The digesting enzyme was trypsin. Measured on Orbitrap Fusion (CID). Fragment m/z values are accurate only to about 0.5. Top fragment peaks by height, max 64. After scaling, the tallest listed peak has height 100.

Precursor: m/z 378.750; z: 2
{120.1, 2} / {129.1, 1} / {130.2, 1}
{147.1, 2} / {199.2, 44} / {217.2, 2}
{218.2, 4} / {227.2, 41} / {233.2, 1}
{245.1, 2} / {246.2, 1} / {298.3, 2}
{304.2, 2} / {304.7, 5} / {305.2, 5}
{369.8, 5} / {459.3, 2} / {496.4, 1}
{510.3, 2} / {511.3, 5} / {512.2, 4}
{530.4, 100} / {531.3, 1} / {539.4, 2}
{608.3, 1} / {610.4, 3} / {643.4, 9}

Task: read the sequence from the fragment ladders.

Neutral precursor mass: 755.485 Da, from m/z 378.750 at charge 2+.

y ladder as read from the C-terminus, with water plus a proton (19.018) as the base:
y1 147.1: +128.1 = K/Q
y2 218.2: +71.1 = A
y4 459.3: +241.1 = a gap that could be K/Q + L/I
y5 530.4: +71.1 = A
y6 643.4: +113.0 = L/I
MH+ exceeds the last y ion by 113.1, corresponding to L/I

b ladder (N-terminus first), start = proton (1.007):
b2 227.2: +226.2 = a gap that could be E + P, or L/I + L/I
b ion 539.4: +312.2 = a mass that would fit R + R
b ion 610.4: +71.0 = A
Step from the final b ion to the whole peptide (MH+ - H2O): 128.1 = K/Q

Combined: LLA<241.1>A(K/Q). These steps give only the mass of each gap. Read L as L or I.

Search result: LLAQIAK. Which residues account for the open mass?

241.1: QI, 241.143 by calculation
Total: 755.491 Da calculated, 755.485 Da from the precursor.

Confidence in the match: highly likely
Annotation:
147.1,y1
199.2,a2
218.2,y2
227.2,b2
369.8,parent-18^2
459.3,y4
530.4,y5
531.3,y5+i
539.4,b5
610.4,b6
643.4,y6